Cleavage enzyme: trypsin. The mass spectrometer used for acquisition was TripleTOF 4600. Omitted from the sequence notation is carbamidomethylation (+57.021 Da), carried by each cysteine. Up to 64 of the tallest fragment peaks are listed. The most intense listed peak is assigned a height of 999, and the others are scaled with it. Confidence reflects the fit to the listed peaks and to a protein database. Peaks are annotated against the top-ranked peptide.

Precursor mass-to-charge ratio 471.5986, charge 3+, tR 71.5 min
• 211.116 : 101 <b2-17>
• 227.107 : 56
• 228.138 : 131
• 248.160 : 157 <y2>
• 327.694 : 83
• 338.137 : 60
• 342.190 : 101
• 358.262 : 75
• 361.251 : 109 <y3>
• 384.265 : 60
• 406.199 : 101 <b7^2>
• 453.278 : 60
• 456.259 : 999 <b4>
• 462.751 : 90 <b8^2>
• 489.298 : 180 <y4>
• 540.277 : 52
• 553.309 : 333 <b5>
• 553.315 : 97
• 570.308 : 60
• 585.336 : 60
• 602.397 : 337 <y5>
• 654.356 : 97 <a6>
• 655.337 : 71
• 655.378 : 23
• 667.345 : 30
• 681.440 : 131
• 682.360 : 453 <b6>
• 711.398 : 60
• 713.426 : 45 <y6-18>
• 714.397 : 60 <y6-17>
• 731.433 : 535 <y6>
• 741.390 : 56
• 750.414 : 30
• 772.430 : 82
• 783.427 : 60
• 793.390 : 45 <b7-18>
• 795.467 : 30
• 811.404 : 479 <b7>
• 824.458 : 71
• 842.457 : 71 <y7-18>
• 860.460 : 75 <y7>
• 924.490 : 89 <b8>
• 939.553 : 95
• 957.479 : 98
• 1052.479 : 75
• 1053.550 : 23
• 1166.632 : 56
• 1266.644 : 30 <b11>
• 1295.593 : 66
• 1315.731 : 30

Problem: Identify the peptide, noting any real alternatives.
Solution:
* ARLDPEELQITK [secure]

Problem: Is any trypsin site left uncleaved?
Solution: The count is 1, after R2.

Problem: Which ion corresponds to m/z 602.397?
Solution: The peak at m/z 602.397 is y5: the last 5 residues (LQITK), charge 1+.

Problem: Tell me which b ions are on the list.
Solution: b4, b5, b6, b7, b8 and b11.

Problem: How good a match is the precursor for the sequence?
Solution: Calculation gives m/z 471.5963, hence an error of +4.9 ppm.